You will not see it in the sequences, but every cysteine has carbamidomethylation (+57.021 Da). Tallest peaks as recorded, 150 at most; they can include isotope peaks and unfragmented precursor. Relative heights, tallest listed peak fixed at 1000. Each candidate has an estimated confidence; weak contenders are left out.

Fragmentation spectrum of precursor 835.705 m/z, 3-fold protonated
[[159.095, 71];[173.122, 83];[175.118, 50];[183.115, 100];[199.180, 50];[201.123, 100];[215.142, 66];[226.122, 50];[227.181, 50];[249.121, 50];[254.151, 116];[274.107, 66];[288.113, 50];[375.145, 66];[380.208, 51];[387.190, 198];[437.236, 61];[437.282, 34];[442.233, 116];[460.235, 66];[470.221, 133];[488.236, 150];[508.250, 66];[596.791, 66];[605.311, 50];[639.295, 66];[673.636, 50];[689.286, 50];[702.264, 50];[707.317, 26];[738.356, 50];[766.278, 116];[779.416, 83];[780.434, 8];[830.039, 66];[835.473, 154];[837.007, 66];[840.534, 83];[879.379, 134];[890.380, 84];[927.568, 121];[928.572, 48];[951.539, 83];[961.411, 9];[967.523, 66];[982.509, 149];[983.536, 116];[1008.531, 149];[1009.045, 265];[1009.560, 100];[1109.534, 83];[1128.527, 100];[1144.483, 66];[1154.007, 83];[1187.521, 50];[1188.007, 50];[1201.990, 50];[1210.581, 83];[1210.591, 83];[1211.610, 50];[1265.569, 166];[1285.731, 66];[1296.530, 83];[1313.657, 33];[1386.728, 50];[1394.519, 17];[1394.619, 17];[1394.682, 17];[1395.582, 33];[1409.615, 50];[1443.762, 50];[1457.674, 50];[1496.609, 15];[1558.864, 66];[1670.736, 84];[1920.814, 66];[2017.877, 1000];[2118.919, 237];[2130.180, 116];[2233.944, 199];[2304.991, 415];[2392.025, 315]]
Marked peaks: 175.12: y1, 183.12: b2-18, 201.12: b2, 226.12: y3^2, 254.15: b3-18, 387.19: b4, 470.22: b5-18, 488.24: b5, 508.25: y4, 639.30: y5, 689.29: y11-17^2, 738.36: y6, 830.04: precursor-17^3, 879.38: y14^2, 1128.53: y9, 1144.48: y19-17^2, 1187.52: y20-18^2, 1188.01: y20-17^2, 1265.57: y10, 1394.62: y11, 1670.74: y13, 1920.81: y15, 2017.88: y16, 2118.92: y17, 2233.94: y18, 2304.99: y19, 2392.03: y20
First choice: LSADTPYSEFEHDFQVMGFER
Conf.: 99%
Modified residues: none
Molecular formula: C112H157N27O37S
Explained intensity: 51%
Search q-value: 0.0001
Neutral mass: 2504.093 Da

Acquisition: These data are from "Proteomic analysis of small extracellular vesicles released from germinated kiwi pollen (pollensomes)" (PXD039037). This sample is of Actinidia chinensis origin. Recorded for this sample: material: extracellular vesicles from pollen; treatment: germinated pollen; medium: germination medium (10% sucrose, boric acid, calcium nitrate). Cleavage enzyme: trypsin. The experiment used TripleTOF 6600 as its mass spectrometer.